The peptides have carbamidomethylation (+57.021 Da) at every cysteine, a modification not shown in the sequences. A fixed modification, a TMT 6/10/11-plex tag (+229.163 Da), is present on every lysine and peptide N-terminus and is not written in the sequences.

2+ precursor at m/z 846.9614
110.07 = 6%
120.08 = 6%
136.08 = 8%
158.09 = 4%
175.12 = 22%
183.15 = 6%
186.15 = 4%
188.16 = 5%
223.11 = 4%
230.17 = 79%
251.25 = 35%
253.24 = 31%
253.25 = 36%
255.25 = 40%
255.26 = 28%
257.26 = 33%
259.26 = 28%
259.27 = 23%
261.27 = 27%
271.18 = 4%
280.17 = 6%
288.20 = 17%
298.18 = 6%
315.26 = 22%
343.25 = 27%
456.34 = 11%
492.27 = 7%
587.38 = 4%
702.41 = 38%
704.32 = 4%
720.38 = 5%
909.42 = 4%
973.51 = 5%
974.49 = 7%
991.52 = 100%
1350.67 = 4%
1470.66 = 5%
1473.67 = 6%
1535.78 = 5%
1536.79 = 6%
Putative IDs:
1. IIMDPLSYNEIR (99%)
Elemental formula: C73[13C]4H126N17[15N]O22S
Calculated mass: 1691.9119 Da
Precursor neutral mass: 1691.908 Da
Peak labels: 991.52 y8; 230.17 whole tag; 702.41 b4; 343.25 b1; 315.26 a1; 175.12 y1; 288.20 y2; 456.34 b2; 136.08 Imm-Y; 974.49 y8-NH3; 298.18 internal PLS; 280.17 internal PLS-H2O; 973.51 y8-H2O; 271.18 y2-NH3; 158.09 y1-NH3; 1350.67 y11; 587.38 b3; 704.32 internal PLSYNE

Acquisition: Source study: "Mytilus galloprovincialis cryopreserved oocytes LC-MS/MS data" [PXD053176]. The sample derives from Mytilus galloprovincialis. Sample conditions: material: oocytes; multiplexed conditions: seawater control, DMSO 1.5 M, ethylene glycol 1.5 M, each cryoprotectant with flash freezing or monitored slow freezing; fraction: 5. Protease used: trypsin. Measurements were performed with LTQ Orbitrap Elite as the instrument.